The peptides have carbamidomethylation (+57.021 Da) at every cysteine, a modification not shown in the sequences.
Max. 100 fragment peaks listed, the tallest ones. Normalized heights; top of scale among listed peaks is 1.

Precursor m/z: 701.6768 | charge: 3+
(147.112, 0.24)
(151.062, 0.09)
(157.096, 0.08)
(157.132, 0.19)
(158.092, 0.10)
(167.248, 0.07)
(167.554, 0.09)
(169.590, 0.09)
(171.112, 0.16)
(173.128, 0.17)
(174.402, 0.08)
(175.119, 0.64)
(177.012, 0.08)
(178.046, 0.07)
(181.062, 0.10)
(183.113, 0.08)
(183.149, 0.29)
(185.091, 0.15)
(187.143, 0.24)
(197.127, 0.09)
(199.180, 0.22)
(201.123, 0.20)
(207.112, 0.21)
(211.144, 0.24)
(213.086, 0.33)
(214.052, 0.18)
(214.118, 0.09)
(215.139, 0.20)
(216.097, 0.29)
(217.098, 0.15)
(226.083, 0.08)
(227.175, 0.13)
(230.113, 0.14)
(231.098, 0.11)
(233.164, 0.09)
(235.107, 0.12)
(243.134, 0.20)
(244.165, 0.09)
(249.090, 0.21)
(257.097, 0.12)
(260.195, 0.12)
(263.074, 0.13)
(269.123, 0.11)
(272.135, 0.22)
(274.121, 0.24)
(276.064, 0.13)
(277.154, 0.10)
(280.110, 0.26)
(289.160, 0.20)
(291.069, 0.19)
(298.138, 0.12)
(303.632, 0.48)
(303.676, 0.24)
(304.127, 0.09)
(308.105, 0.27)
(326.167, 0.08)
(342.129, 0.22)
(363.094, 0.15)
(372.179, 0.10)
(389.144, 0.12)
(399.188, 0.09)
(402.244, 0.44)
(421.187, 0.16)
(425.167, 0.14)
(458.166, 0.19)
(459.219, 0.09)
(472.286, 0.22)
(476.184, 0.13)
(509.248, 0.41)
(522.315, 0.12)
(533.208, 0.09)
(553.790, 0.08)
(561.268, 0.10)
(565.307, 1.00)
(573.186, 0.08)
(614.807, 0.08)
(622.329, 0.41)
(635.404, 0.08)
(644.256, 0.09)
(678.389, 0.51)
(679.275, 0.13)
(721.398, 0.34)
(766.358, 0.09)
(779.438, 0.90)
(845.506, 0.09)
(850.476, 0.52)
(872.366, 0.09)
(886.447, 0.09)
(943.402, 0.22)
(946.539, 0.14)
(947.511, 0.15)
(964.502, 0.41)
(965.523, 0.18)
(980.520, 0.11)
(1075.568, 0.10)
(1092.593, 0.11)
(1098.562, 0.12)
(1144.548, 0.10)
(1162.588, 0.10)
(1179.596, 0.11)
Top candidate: LCDSLTSFSQNATLYLNR (99%)
PTMs: only the fixed ones | Theoretical neutral mass: 2102.0103 Da | Intensity explained: 32% | Cleavages seen: 13 of 17 | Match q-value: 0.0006 | Protein: Gem-associated protein 4 (GEMIN4, P57678) | Observed mass: 2102.009 Da | Order not shown by the fragments: L1-C2, L5-F8
Assignments:
y1-NH3 158.092
y1 175.119
y2-NH3 272.135
b2 274.121
y2 289.160
int. CDS 363.094
b3 389.144
y3 402.244
b4-H2O 458.166
b4 476.184
y4 565.307
y5 678.389
y6 779.438
y7 850.476
y8 964.502
y9 1092.593
y10-NH3 1162.588
y10 1179.596

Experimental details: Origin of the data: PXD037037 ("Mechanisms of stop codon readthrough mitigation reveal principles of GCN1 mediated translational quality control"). Species in the dataset: Caenorhabditis elegans and Homo sapiens. Protein digestion was performed with trypsin. Acquisition details: instrument Q Exactive HF, fragmentation HCD.